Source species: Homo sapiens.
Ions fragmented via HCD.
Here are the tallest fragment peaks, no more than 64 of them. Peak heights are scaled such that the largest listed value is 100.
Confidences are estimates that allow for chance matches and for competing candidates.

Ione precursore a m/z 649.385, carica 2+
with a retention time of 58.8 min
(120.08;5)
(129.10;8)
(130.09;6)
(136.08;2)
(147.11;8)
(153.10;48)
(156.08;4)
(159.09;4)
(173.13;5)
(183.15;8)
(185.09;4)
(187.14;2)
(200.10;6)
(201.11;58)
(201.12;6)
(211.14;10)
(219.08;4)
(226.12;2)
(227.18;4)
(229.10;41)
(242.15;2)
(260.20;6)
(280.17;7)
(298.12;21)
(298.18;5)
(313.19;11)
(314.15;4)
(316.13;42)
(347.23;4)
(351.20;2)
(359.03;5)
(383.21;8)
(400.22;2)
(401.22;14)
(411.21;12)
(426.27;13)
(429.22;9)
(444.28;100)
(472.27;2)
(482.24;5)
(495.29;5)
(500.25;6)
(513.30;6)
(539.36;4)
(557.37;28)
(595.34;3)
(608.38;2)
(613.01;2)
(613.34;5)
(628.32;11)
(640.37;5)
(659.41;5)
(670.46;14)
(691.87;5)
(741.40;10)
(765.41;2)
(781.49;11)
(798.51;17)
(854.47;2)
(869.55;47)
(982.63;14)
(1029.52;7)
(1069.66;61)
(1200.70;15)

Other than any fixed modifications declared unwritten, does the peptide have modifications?
No, none.

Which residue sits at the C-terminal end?
The residue is lysine (K).

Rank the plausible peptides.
{"PMSIAQILPSLK": "99%"}

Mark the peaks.
y1-H2O: 129.10
y1-NH3: 130.09
y1: 147.11
internal SI-CO: 173.13
internal LP-CO: 183.15
internal PS: 185.09
internal AQ: 200.10
a2: 201.11
internal SI: 201.12
internal LP: 211.14
internal MS: 219.08
internal IL: 227.18
b2: 229.10
internal QI: 242.15
y2: 260.20
internal LPS-H2O: 280.17
b3-H2O: 298.12
internal LPS: 298.18
internal IAQ: 313.19
b3: 316.13
y3: 347.23
internal SIAQ: 400.22
a4: 401.22
b4-H2O: 411.21
y4-H2O: 426.27
b4: 429.22
y4: 444.28
b5-H2O: 482.24
b5: 500.25
y5-H2O: 539.36
y5: 557.37
b6: 628.32
parent-H2O(2+): 640.37
y6: 670.46
b7: 741.40
y7-NH3: 781.49
y7: 798.51
b8: 854.47
y8: 869.55
y9: 982.63
y10: 1069.66
y11: 1200.70

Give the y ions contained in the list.
y1, y2, y3, y4, y5, y6, y7, y8, y9, y10 and y11.